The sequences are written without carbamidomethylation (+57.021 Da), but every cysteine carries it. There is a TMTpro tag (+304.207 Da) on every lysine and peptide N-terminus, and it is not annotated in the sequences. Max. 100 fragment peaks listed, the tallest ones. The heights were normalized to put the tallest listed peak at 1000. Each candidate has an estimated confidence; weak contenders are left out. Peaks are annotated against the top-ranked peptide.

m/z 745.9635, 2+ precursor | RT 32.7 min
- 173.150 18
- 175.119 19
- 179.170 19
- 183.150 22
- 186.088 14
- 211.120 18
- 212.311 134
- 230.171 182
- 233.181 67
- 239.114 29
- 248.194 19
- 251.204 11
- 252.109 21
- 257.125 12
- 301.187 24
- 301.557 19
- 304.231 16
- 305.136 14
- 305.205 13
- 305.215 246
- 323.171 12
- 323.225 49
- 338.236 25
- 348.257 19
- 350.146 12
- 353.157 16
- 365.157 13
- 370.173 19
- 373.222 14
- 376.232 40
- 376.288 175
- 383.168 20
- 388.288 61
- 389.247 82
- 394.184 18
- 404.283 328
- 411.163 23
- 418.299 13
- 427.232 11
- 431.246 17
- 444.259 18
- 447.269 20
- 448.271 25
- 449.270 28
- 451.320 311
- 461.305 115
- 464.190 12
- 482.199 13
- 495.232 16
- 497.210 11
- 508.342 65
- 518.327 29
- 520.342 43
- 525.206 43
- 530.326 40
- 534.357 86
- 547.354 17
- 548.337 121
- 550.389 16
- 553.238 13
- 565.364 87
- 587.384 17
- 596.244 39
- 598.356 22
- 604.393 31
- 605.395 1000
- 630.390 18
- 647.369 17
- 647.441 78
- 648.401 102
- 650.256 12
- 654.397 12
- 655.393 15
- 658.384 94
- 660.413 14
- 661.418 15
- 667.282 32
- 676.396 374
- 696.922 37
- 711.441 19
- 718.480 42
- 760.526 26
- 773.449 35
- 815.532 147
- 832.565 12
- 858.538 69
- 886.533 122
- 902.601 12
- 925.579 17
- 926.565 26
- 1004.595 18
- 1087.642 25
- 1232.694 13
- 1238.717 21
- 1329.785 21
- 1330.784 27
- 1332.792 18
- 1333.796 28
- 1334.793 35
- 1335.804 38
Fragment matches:
- 305.215: whole tag
- 370.173: internal-GSQP
- 376.288: a1
- 404.283: b1
- 451.320: y1
- 461.305: b2
- 508.342: y2
- 520.342: a3
- 530.326: b3-18
- 548.337: b3
- 587.384: y3-18
- 605.395: y3
- 648.401: a4
- 658.384: b4-18
- 676.396: b4
- 718.480: y4
- 773.449: b5
- 815.532: y5
- 858.538: a6
- 886.533: b6
- 926.565: y6-17
- 1087.642: y8
Likeliest peptide: VGSQPLPGK
Match confidence: very high, 99%
Modified residues: only the fixed ones | Monoisotopic mass: 1489.9114 Da | Precursor mass error: +0.7 ppm | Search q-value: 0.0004 | Protein's organism: Rattus norvegicus | Measured neutral mass: 1489.912 Da

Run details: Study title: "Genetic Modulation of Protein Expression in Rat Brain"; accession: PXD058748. The analysed material came from Rattus norvegicus. Sample conditions: material: whole brain. Proteins were subjected to digestion with trypsin. Instrument: Orbitrap Fusion, HCD.